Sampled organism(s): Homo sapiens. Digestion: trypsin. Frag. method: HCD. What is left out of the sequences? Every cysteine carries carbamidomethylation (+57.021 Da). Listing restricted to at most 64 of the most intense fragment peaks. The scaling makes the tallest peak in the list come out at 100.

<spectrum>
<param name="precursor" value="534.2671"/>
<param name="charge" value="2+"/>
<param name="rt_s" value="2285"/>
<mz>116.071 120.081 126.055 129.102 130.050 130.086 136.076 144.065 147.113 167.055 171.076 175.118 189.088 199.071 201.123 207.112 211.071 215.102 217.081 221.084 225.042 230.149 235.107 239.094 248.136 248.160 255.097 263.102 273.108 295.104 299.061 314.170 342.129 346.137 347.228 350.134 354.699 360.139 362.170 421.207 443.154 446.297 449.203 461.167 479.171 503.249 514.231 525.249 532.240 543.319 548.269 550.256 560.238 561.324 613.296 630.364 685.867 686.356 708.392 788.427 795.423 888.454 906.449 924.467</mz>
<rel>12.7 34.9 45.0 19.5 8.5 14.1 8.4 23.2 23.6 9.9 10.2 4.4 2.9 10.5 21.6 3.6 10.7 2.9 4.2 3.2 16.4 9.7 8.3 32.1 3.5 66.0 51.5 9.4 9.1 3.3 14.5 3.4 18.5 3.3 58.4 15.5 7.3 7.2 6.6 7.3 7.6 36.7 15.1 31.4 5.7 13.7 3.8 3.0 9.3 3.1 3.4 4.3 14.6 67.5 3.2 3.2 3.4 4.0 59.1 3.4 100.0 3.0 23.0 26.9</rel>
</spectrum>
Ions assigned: 116.071 -> a1, 120.081 -> imm F, 129.102 -> y1-H2O, 130.086 -> y1-NH3, 144.065 -> b1, 147.113 -> y1, 189.088 -> int(ES-CO), 199.071 -> int(ES-H2O), 201.123 -> int(VT), 207.112 -> int(SF-CO), 215.102 -> int(DV), 217.081 -> int(ES), 230.149 -> y2-H2O, 235.107 -> int(SF), 248.160 -> y2, 255.097 -> b2-H2O, 263.102 -> int(FD), 273.108 -> b2, 314.170 -> int(DVV), 342.129 -> b3-H2O, 347.228 -> y3, 350.134 -> int(SFD), 354.699 -> y6 2+, 360.139 -> b3, 362.170 -> int(FDV), 446.297 -> y4, 449.203 -> int(SFDV), 543.319 -> y5-H2O, 561.324 -> y5, 708.392 -> y6, 795.423 -> y7, 906.449 -> y8-H2O, 924.467 -> y8
Candidate peptides:
#1 [Acetyl]-TESFDVVTK, 99%
Elemental formula: C47H74N10O18; Mass error: +1.3 ppm; Species: Homo sapiens; Neutral mass: 1066.520 Da; Order not shown by the fragments: none